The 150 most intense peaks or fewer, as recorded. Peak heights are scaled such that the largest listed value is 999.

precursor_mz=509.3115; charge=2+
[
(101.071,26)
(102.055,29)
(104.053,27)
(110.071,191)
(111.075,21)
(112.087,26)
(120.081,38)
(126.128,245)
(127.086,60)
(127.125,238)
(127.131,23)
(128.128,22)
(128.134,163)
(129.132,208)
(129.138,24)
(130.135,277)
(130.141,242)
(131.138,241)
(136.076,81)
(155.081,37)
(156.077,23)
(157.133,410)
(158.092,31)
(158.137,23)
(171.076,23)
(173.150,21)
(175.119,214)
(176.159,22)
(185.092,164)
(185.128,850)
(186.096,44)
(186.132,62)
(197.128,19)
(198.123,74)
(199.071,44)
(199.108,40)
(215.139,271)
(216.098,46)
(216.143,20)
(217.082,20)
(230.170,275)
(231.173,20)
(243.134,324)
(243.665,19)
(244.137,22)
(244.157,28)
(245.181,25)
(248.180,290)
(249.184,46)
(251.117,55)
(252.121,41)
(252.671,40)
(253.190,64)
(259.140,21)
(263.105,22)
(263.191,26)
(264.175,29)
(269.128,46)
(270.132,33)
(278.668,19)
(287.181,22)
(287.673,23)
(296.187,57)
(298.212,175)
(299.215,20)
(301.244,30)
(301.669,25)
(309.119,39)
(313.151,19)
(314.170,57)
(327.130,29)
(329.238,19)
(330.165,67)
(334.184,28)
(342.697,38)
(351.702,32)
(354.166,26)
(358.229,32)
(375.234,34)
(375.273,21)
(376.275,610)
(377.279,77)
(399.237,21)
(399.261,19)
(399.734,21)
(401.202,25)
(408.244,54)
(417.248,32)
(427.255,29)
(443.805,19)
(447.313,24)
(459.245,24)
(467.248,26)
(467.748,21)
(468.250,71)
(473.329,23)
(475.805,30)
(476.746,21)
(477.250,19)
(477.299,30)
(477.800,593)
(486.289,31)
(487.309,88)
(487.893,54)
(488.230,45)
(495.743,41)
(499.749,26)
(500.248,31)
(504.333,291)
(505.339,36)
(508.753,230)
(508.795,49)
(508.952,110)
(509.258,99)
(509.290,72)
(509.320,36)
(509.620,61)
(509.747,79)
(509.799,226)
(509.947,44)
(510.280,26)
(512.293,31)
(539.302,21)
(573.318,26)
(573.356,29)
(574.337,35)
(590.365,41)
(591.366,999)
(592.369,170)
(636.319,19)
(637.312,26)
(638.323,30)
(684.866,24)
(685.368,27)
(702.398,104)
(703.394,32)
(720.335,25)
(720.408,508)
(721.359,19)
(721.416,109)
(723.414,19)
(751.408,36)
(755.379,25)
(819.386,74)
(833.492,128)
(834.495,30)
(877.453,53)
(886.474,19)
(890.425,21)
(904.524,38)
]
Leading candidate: LALESQK[+229.1629] (confident, 99%)
Modified residues: a TMT 6/10/11-plex tag on K7
Formula: C42[13C]4H81N10[15N]O14
Mass error: +1.5 ppm
Backbone bonds with an ion: 6 of 6
Protein's organism: Oceanidesulfovibrio marinus
Measured neutral mass: 1016.608 Da
Order taken from the database: none
Assignments: 101.07 (imm(Q)), 102.06 (imm(E)), 126.13 (reporter), 127.13 (reporter), 127.13 (reporter), 128.13 (reporter), 128.13 (reporter), 129.13 (reporter), 129.14 (reporter), 130.14 (reporter), 130.14 (reporter), 131.14 (reporter), 157.13 (a(2)), 158.14 (a(2) 13C), 185.13 (b(2)), 186.13 (b(2) 13C), 199.07 (ES-H2O internal), 215.14 (LE-CO internal), 216.10 (SQ internal), 216.14 (LE-CO internal 13C), 217.08 (ES internal), 230.17 (tag ion), 231.17 (tag ion 13C), 243.13 (LE internal), 244.14 (LE internal 13C), 298.21 (b(3)), 299.22 (b(3) 13C), 314.17 (ALE internal), 330.17 (LES internal), 351.70 (y(4)-H2O++), 376.28 (y(1)), 377.28 (y(1) 13C), 399.26 (a(4)), 401.20 (ALES internal), 408.24 (y(5)-H2O++), 417.25 (y(5)++), 427.26 (b(4)), 487.31 (y(2)-NH3), 504.33 (y(2)), 505.34 (y(2) 13C), 573.36 (y(3)-H2O), 574.34 (y(3)-NH3), 591.37 (y(3)), 592.37 (y(3) 13C), 702.40 (y(4)-H2O), 720.41 (y(4)), 721.42 (y(4) 13C), 833.49 (y(5)), 834.50 (y(5) 13C), 904.52 (y(6))

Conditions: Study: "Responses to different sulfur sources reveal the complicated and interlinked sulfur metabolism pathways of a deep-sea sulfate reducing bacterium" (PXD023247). Sample organism: Oceanidesulfovibrio marinus. Experimental condition: run type: fraction series; strain: CS1; material: cells. The protein sample was treated with trypsin for digestion. Measured on Q Exactive Plus (HCD).